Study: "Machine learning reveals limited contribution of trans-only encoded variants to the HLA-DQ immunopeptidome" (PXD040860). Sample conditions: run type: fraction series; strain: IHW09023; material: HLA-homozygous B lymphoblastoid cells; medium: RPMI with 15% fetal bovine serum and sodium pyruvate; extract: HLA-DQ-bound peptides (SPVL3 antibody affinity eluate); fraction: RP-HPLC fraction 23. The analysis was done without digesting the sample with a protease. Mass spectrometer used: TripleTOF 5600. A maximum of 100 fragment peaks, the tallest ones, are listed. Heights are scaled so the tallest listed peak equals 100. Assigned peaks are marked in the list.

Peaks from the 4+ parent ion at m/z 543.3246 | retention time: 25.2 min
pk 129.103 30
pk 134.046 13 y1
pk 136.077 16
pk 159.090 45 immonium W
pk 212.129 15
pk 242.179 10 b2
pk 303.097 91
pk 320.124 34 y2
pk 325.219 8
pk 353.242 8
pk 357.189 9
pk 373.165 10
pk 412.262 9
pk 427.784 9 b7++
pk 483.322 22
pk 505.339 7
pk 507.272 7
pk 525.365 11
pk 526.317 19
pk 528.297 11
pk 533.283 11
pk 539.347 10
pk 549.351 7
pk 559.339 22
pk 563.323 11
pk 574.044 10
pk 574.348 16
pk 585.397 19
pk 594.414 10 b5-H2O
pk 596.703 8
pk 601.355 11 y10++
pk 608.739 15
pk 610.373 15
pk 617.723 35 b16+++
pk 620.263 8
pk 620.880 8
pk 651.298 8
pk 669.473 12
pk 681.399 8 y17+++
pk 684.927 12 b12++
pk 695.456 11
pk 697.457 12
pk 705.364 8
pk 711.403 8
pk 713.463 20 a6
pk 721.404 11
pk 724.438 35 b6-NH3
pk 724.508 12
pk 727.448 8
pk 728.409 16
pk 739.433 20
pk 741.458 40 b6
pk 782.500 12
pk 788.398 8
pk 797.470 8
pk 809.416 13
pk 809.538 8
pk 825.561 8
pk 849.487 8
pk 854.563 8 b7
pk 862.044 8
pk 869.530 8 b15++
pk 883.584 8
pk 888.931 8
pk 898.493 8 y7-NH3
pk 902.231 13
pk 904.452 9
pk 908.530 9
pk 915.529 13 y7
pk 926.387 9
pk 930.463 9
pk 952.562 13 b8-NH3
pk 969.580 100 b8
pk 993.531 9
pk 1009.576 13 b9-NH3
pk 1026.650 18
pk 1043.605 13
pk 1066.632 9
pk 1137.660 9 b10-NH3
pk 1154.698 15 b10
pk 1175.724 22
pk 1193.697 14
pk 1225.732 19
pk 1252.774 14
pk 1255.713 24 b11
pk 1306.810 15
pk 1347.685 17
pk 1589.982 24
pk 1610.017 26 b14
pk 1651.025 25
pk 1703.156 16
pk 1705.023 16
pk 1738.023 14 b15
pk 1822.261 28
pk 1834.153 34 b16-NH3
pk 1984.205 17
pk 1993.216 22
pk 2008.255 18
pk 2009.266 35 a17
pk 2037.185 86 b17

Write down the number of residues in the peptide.
Peptide length = 18 residues.

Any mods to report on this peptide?
No.

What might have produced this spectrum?
- KIRTIELDGKTIKLQIWD: 0.99

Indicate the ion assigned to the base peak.
m/z 969.580 is identified as b8, representing the first 8 residues (KIRTIELD), charge 1+.

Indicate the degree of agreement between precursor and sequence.
Against the calculated m/z of 543.3203, the error is +7.9 ppm.